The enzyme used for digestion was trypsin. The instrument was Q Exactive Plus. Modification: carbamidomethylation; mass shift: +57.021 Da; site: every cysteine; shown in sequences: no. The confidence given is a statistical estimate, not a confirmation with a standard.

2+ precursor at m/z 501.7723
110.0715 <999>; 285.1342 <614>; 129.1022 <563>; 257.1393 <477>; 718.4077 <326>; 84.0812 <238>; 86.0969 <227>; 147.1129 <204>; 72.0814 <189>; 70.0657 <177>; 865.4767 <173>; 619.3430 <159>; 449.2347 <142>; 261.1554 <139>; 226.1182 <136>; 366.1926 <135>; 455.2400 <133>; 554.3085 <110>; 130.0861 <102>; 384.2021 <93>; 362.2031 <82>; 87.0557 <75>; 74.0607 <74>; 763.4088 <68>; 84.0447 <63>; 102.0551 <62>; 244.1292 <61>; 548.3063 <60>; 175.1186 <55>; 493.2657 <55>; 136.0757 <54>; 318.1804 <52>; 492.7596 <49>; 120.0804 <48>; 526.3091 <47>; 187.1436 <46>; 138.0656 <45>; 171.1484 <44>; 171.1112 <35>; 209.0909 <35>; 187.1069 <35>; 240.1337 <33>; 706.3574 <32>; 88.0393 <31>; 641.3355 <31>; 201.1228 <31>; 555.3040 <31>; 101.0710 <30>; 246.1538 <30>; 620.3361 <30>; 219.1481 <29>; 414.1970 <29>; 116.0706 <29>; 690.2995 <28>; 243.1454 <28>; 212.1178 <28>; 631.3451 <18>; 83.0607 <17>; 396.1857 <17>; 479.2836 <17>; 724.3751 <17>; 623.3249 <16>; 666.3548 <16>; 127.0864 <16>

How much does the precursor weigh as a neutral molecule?
1001.530 Da, obtained as 2 × (m/z − 1.00728).

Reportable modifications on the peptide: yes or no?
No, there is none to report.

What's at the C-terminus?
The residue is lysine (K).

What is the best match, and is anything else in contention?
HFVAVSTNK
How sure: 0.99

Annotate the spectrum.
  72.0814 V immonium
  74.0607 T immonium
  84.0812 K-NH3 immonium
  87.0557 N immonium
  110.0715 H immonium
  120.0804 F immonium
  129.1022 y1-H2O
  130.0861 y1-NH3
  147.1129 y1
  171.1112 VA internal
  187.1069 VS internal
  243.1454 y2-H2O
  244.1292 y2-NH3
  257.1393 a2
  261.1554 y2
  285.1342 b2
  318.1804 FVA internal
  362.2031 y3
  366.1926 b3-H2O
  384.2021 b3
  449.2347 y4
  455.2400 b4
  526.3091 a5
  548.3063 y5
  554.3085 b5
  619.3430 y6
  623.3249 b6-H2O
  641.3355 b6
  718.4077 y7
  724.3751 b7-H2O
  865.4767 y8

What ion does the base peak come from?
What appears at m/z 110.0715 is H immonium, namely the immonium ion of histidine.

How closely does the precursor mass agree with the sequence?
The theoretical m/z is 501.7720, which gives an error of +0.6 ppm.

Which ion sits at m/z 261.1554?
The annotation at m/z 261.1554 is y2, which stands for the last 2 residues (NK), charge 1+.

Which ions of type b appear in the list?
b2, b3, b4, b5 and b6.